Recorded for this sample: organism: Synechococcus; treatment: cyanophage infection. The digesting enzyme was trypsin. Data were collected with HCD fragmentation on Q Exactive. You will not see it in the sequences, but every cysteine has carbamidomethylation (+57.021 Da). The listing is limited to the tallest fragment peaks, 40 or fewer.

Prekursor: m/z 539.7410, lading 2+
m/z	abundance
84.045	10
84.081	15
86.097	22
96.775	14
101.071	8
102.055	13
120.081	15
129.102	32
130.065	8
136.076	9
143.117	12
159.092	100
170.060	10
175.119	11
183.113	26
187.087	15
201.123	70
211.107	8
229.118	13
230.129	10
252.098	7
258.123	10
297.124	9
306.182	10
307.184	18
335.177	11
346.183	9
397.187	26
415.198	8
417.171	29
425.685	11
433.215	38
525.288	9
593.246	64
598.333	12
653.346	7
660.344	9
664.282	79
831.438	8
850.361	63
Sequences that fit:
* EVWACSGNR (confidence 0.99)
PTMs: only the fixed ones
Molecular formula: C44H67N15O15S
Theoretical neutral mass: 1077.4662 Da
Error: +1.2 ppm
Share of listed intensity explained: 68%
Cleavages seen: 6 of 8
Neutral mass: 1077.467 Da
Stretches of unproven order: E1-V2, G7-N8
Assigned peaks:
  84.05 imm E-H2O
  102.06 a1
  159.09 imm W
  175.12 y1
  201.12 a2
  211.11 b2-H2O
  229.12 b2
  230.13 internal WA-CO
  258.12 internal WA
  297.12 y5++
  346.18 y3
  397.19 b3-H2O
  415.20 b3
  417.17 y7-NH3++
  425.69 y7++
  433.22 y4
  593.25 y5
  664.28 y6
  850.36 y7